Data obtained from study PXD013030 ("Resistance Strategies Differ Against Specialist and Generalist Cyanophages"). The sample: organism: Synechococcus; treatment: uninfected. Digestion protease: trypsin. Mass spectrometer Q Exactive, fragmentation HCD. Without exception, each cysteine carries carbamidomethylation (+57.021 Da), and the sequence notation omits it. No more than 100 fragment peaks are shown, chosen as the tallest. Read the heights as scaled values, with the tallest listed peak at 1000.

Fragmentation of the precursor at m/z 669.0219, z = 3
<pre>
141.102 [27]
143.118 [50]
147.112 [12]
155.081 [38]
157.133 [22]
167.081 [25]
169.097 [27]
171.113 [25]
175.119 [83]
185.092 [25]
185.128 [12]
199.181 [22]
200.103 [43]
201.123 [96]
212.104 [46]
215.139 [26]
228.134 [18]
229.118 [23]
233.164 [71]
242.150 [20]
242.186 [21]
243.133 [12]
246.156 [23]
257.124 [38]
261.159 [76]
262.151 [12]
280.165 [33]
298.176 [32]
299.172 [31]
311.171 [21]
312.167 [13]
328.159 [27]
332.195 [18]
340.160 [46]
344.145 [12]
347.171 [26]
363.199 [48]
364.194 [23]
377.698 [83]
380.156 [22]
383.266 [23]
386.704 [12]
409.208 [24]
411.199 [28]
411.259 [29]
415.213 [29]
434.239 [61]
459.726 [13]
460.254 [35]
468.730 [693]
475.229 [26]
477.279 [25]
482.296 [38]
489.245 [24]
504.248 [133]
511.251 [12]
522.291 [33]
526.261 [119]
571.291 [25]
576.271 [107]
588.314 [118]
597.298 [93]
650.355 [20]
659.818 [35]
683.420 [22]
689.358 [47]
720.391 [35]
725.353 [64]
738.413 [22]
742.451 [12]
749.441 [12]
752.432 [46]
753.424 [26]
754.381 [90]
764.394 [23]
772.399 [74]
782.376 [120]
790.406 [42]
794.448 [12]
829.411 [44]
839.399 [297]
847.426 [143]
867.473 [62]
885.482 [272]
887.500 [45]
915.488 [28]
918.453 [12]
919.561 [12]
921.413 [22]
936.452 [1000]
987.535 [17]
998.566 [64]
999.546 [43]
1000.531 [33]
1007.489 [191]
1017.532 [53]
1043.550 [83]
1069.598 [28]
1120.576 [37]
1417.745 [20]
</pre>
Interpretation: unidentified
Neutral mass: 2004.044 Da